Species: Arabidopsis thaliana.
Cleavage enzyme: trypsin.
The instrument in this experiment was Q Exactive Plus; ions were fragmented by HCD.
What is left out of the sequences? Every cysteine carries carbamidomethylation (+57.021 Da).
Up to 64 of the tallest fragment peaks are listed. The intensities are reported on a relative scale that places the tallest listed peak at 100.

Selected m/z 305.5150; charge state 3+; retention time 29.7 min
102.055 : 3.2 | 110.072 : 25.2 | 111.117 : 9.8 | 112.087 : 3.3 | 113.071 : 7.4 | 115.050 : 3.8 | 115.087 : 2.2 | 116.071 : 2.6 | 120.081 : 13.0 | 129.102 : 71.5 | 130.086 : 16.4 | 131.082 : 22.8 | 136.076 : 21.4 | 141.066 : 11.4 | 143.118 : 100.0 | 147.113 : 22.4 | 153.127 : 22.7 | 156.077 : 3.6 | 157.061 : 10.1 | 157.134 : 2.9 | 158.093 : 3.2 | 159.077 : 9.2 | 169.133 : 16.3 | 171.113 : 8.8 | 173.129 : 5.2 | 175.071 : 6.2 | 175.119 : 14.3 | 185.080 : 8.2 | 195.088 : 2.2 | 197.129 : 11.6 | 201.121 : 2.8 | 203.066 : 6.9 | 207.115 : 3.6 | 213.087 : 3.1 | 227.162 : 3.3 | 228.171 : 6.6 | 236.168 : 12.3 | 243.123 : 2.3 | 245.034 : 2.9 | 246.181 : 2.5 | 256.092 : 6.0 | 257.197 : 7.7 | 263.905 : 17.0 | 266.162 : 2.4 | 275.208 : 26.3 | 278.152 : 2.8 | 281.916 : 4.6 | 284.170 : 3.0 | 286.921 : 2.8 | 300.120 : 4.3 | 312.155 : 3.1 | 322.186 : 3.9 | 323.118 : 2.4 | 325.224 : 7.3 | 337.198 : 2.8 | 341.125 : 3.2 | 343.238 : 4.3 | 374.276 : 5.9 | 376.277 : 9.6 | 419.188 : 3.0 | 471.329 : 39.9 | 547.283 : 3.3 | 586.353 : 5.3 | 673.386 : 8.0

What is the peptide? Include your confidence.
{"GLASDPVKK": 0.99}

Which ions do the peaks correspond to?
y1+: 147.113
y2+: 275.208
y3+: 374.276
y4+: 471.329
y4++: 236.168
y5+: 586.353
y6+: 673.386
y6++: 337.198
b2+: 171.113
y1-H2O+: 129.102
y1-NH3+: 130.086
y2-H2O+: 257.197
a2+: 143.118
int(SDP): 300.120
int(DPV): 312.155
int(PVK): 325.224

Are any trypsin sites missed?
Cleavage did not occur after K8; the total is 1.

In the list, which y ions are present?
y1, y2, y3, y4, y5 and y6.